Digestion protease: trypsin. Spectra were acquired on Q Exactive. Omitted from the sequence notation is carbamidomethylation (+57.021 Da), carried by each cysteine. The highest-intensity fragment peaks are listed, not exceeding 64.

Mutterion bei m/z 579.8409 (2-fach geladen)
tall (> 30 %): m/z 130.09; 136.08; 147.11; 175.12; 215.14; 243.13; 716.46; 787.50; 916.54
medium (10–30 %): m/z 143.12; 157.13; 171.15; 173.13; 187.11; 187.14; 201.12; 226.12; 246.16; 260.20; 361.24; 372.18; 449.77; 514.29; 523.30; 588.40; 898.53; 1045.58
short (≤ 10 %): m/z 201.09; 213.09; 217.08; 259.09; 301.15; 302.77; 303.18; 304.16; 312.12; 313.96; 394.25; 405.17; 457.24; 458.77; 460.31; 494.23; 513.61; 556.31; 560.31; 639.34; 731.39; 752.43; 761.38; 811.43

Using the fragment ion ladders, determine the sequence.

The neutral mass calculated from the precursor m/z 579.8409 and charge 2+ is 1157.667 Da.

y ions read from the C-terminal end; the starting point is water plus a proton (19.018):
y1 147.11: +128.09 = K
y2 260.20: +113.09 = L/I
y3 361.24: +101.04 = T
y4 460.31: +99.07 = V
y5 588.40: +128.09 = K
y? 716.46: +128.06 = a gap, perhaps Q, or A + G
y? 787.50: +71.04 = A
y? 916.54: +129.04 = E
y? 1045.58: +129.04 = E
Step from the last y ion to MH+: 113.09 = L/I

b ladder, read from the N-terminal end, beginning with a proton (1.007):
b2 243.13: +242.12 = a gap, perhaps E + L/I, or K + N
b3 372.18: +129.05 = E

Reading, N- to C-terminus: LEEA[128.06]KVTLK (unresolved stretches are given as masses). L is written for L/I.

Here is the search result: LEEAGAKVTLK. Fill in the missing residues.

128.06 = GA (calculated 128.059)
Whole peptide: calculated 1157.666 Da, measured 1157.667.

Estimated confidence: secure
Fragment assignments: 147.11 y1, 260.20 y2, 361.24 y3, 460.31 y4, 588.40 y5, 716.46 y7, 787.50 y8, 394.25 y8²⁺, 916.54 y9, 458.77 y9²⁺, 1045.58 y10, 523.30 y10²⁺, 243.13 b2, 372.18 b3, 130.09 y1-NH3, 898.53 y9-H2O, 449.77 y9-H2O²⁺, 514.29 y10-H2O²⁺, 215.14 a2, 173.13 int VT-CO, 201.09 int EA, 201.12 int VT, 259.09 int EE